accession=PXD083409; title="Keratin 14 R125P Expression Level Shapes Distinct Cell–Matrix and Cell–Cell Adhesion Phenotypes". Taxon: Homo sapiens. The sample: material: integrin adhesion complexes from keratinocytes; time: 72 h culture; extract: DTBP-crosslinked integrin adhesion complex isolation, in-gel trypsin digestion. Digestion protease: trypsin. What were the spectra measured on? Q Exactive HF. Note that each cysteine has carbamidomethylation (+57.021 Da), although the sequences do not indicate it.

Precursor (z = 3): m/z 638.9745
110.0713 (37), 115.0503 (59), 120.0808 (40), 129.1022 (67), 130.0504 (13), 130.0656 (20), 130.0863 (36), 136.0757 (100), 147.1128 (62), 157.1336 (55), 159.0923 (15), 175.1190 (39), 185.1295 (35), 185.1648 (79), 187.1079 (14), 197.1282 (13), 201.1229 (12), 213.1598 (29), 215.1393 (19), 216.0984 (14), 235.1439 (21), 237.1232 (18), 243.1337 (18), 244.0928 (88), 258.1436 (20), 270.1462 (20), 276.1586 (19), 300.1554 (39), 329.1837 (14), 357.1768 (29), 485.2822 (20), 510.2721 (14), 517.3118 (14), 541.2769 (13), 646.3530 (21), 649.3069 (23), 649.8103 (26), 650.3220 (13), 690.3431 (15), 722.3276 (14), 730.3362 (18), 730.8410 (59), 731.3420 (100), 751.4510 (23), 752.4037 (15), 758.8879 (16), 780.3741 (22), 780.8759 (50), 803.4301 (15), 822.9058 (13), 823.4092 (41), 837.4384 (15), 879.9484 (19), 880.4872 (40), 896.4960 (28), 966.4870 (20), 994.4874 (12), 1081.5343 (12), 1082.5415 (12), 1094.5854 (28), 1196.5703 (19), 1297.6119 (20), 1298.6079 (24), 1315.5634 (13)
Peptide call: GGELVYTDSEARDVFEK (90%)
Modifications: none
Calculated monoisotopic mass: 1913.9007 Da
Mass error: +0.5 ppm
Explained intensity: 34%
Bonds covered: 6 of 16
Source protein: Plectin (PLEC, Q15149)
Residues: 3028-3044
Taxon: Homo sapiens
Residues whose order the peaks leave open: Y6-F15
Ion assignments:
- 147.11: y1
- 276.16: y2
- 730.34: y12 2+
- 115.05: b2
- 244.09: b3
- 357.18: b4
- 129.10: y1-H2O
- 130.09: y1-NH3
- 258.14: y2-H2O
- 130.07: y2-NH3 2+
- 216.10: a3
- 329.18: a4
- 300.16: int(GEL)
- 120.08: imm. F
- 136.08: imm. Y